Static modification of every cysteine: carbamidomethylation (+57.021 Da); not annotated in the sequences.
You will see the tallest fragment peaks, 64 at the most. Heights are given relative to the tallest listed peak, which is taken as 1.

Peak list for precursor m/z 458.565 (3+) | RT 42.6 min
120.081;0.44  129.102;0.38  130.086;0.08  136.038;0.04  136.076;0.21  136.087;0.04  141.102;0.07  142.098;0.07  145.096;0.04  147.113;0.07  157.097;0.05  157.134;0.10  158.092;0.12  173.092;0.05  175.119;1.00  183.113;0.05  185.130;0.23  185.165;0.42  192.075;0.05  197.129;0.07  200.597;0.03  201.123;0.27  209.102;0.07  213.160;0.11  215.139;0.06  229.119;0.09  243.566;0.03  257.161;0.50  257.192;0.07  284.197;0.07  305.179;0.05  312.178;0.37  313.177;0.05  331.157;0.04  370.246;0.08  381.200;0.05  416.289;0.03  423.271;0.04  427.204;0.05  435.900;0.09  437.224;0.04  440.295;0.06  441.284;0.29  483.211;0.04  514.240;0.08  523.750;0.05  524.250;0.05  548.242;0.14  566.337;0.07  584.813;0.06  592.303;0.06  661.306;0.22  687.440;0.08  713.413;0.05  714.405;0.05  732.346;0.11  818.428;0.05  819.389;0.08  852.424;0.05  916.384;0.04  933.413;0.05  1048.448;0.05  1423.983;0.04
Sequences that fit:
- IVLDNSAFSDHR: confident
Modified residues: none; Formula: C59H92N18O20; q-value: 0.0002; Observed mass: 1372.673 Da
Fragment assignments: y1+ (175.119), y2+ (312.178), y3+ (427.204), y4+ (514.240), y5+ (661.306), y5++ (331.157), y6+ (732.346), y8+ (933.413), y9+ (1048.448), b2+ (213.160), y1-NH3+ (158.092), y8-NH3+ (916.384), a2+ (185.165), LD-CO internal (201.123), LD internal (229.119), imm(F) (120.081)

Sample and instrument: The protein sample was treated with trypsin for digestion. Analysis was carried out on Q Exactive HF.